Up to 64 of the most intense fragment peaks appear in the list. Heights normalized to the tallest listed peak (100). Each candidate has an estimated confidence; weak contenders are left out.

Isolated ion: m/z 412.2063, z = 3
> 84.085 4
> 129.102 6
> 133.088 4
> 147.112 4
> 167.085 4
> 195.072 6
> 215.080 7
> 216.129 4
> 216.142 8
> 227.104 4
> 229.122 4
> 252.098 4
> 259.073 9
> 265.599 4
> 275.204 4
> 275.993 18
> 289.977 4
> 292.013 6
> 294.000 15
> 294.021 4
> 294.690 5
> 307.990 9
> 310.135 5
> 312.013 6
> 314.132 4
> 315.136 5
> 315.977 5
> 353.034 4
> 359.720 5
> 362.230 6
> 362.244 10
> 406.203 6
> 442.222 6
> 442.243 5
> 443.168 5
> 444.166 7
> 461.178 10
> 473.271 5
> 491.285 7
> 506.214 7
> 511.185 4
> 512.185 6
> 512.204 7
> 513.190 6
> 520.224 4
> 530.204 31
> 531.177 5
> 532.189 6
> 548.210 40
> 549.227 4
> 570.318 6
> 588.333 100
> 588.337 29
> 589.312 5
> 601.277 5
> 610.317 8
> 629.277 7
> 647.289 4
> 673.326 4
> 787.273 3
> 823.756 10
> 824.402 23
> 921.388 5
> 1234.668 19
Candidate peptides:
#1 QM(ox)GQSVPESKK - very high, 99%
Modifications: oxidation on M2; Monoisotopic mass: 1233.6023 Da; Matched intensity: 46%; Protein: Chaperone protein HtpG (htpG, P56116); Location: 551-561; Organism: Helicobacter pylori; Order not shown by the fragments: Q1-Q4
Annotated peaks: 129.10 y(1)-H2O; 147.11 y(1); 227.10 internal-PE; 259.07 b(2)-NH3; 275.20 y(2); 314.13 internal-PES; 362.24 y(3); 406.20 prec-H2O^3; 443.17 b(4)-H2O; 461.18 b(4); 473.27 y(4)-H2O; 491.29 y(4); 530.20 b(5)-H2O; 531.18 b(5)-NH3; 548.21 b(5); 570.32 y(5)-H2O; 588.33 y(5); 629.28 b(6)-H2O; 647.29 b(6)

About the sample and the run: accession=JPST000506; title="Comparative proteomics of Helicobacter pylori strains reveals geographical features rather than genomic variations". Conditions of this sample: organism: Helicobacter pylori. Enzyme: trypsin.